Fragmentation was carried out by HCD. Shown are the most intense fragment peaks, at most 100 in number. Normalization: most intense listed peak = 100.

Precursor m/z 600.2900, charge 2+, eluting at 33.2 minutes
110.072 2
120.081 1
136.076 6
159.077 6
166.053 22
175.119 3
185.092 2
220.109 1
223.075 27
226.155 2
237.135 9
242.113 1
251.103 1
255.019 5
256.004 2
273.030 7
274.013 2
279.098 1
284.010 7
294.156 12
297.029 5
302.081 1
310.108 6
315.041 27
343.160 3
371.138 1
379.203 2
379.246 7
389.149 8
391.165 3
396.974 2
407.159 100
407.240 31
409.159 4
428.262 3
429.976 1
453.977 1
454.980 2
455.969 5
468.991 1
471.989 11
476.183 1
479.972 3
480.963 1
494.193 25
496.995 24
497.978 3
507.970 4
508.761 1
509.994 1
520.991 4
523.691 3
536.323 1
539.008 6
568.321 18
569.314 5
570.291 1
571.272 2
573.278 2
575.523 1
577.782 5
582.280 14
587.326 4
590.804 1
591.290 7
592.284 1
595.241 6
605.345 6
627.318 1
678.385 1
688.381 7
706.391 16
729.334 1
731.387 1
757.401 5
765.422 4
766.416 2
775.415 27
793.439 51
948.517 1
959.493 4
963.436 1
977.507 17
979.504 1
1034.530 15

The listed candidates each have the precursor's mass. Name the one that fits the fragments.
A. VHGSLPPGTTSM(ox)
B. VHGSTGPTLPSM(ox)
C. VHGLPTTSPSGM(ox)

The answer is VHGLPTTSPSGM(ox), option C. In terms of matched b and y ions, the counts are 6 for A, 5 for B and 13 for C.

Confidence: 99%
Interpreted peaks:
y4: 407.159
b4: 407.240
y2: 223.075
b8-H2O: 775.415
y5: 494.193
y1: 166.053
b10: 977.507
b7: 706.391
b11: 1034.530
b3: 294.156
b2: 237.135
y4-H2O: 389.149
a4: 379.246
precursor-H2O^2: 591.290
b7-H2O: 688.381
y6: 595.241
y2-CH4SO: 159.077
y3: 310.108
b6: 605.345
b10-H2O: 959.493
b6-H2O: 587.326
y4-CH4SO: 343.160
int. SP: 185.092
int. PTTSPS: 571.272
immonium H: 110.072
b11-H2O^2: 508.761
y5-H2O: 476.183
int. PSG: 242.113